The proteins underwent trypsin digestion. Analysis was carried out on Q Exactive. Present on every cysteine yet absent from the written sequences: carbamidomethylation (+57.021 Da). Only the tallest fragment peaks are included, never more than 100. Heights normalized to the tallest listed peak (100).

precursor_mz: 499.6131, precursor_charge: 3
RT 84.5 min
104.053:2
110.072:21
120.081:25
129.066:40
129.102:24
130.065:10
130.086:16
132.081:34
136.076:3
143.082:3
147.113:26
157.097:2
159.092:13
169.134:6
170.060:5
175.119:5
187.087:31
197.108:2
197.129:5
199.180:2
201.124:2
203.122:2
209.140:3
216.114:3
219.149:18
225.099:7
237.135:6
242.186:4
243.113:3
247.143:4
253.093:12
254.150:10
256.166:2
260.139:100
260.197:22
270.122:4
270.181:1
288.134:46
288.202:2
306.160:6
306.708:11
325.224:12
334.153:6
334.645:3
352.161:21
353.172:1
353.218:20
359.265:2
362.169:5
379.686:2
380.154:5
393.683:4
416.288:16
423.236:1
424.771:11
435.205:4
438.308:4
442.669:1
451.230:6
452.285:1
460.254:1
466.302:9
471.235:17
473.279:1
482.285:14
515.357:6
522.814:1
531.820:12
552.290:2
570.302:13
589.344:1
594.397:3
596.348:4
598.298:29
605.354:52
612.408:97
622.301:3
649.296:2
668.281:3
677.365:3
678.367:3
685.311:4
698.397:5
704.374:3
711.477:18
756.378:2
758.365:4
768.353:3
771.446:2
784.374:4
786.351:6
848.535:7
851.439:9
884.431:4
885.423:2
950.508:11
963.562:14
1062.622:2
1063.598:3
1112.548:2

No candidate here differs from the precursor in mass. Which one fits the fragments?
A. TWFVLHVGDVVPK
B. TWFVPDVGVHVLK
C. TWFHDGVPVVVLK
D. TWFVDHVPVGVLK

D, which is TWFVDHVPVGVLK. Matches (b and y ions) = 9 for A, 11 for B, 9 for C and 22 for D.

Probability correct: 99%
Peak labels: 110.072 [imm. H], 120.081 [imm. F], 129.102 [y1-H2O+], 130.086 [y1-NH3+], 147.113 [y1+], 157.097 [int VG], 159.092 [imm. W], 169.134 [int VP-CO], 197.129 [int VP], 209.140 [int HV-CO], 219.149 [int FV-CO], 225.099 [int DH-CO], 237.135 [int HV], 242.186 [y2-H2O+], 247.143 [int FV], 253.093 [int DH], 254.150 [int PVG], 256.166 [int VGV], 260.139 [a2+], 260.197 [y2+], 270.122 [b2-H2O+], 270.181 [int GVL], 288.134 [b2+], 306.160 [int WF-CO], 306.708 [y6++], 334.153 [int WF], 352.161 [int VDH], 353.218 [int VPVG], 359.265 [y3+], 362.169 [int FVD], 393.683 [b6++], 416.288 [y4+], 424.771 [y8++], 435.205 [b3+], 451.230 [int VDHV], 466.302 [int PVGVL], 473.279 [y9-H2O++], 482.285 [y9++], 515.357 [y5+], 522.814 [y10-H2O++], 531.820 [y10++], 596.348 [y11-H2O++], 605.354 [y11++], 612.408 [y6+], 649.296 [b5+], 698.397 [y12++], 711.477 [y7+], 758.365 [a6+], 768.353 [b6-H2O+], 786.351 [b6+], 848.535 [y8+], 885.423 [b7+], 963.562 [y9+], 1062.622 [y10+]